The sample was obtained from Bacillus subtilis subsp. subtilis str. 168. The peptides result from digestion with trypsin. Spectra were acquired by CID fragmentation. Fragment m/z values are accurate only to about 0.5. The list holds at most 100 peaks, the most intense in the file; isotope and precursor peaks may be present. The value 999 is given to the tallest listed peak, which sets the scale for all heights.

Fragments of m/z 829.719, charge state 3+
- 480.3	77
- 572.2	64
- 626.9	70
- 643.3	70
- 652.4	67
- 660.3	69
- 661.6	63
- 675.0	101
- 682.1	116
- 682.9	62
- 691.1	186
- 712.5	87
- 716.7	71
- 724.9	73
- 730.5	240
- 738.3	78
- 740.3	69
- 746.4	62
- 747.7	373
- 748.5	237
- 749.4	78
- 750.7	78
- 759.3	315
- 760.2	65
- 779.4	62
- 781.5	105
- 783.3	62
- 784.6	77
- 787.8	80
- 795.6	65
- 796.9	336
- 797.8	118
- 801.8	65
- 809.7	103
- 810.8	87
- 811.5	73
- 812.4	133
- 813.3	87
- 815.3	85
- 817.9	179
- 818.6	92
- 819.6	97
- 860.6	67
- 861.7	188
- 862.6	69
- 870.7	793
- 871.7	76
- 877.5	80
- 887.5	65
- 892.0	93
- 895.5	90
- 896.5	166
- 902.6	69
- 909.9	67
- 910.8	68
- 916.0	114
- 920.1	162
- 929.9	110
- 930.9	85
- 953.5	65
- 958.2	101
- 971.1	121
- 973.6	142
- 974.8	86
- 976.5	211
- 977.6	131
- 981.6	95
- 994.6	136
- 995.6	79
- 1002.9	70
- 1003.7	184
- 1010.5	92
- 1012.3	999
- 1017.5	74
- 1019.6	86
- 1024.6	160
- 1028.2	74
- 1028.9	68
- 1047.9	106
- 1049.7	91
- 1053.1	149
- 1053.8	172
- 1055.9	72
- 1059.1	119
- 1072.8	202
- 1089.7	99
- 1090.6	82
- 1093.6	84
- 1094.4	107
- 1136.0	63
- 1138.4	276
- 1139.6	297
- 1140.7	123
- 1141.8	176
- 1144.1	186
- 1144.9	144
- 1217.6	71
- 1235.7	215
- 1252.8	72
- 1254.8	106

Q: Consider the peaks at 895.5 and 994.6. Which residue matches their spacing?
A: The difference is 99.1, which corresponds to valine (V), residue mass 99.1.

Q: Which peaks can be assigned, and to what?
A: [(626.9, "y10++"), (652.4, "y5"), (675.0, "b12++"), (691.1, "y11++"), (730.5, "b7-H2O"), (747.7, "y12++"), (781.5, "y6"), (870.7, "y14++"), (877.5, "b8-H2O"), (895.5, "b8"), (896.5, "y7"), (920.1, "y15++"), (994.6, "b9"), (995.6, "b9 13C"), (1012.3, "y17++"), (1024.6, "y8"), (1089.7, "b10-H2O"), (1090.6, "b10-H2O 13C"), (1093.6, "y18++"), (1139.6, "y9"), (1140.7, "y9 13C"), (1144.1, "y19++"), (1235.7, "b11"), (1252.8, "y10")]

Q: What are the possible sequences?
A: AETYPSVFVIQLDQDENSFER
Assignment confidence: confident, 99%
Alternative assignments: none found

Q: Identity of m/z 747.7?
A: m/z 747.7 represents y12++, namely the last 12 residues (IQLDQDENSFER), charge 2+.